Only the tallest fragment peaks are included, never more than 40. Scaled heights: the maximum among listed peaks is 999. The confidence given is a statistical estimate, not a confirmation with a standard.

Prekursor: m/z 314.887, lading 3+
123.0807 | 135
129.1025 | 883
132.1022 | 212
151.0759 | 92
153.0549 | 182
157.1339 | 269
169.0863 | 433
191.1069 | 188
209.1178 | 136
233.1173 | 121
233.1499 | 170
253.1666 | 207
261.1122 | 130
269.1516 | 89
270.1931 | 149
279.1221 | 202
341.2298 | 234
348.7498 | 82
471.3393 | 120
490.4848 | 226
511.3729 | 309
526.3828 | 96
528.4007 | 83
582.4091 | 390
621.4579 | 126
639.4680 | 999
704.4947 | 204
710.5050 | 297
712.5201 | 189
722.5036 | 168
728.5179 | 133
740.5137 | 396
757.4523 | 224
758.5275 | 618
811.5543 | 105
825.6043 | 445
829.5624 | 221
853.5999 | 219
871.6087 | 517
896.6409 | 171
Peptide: ALRIKKTL
Est. probability: 55%
Competing matches: ALRIKKTI (30%); KIRLKTLA (15%)
Fragment ions, assuming the first: 758.53 = y6 | 871.61 = y7 | 740.51 = y6-H2O | 582.41 = b5 | 511.37 = int. LRIK | 710.51 = b6 | 157.13 = a2 | 341.23 = b3 | 853.60 = y7-H2O | 132.10 = y1 | 233.15 = y2 | 811.55 = b7 | 526.38 = int. RIKK

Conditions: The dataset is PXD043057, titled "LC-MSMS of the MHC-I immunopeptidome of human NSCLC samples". The biological material was derived from Homo sapiens. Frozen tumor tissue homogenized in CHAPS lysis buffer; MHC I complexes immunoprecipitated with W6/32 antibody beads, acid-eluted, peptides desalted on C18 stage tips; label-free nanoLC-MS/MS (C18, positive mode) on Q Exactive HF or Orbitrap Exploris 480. Conditions of this sample: material: lung tumor tissue; clinical group: non-small cell lung carcinoma; extract: MHC class I immunoprecipitation (W6/32), eluted peptides. Was there a digestion step? No, the peptides were measured without protease treatment.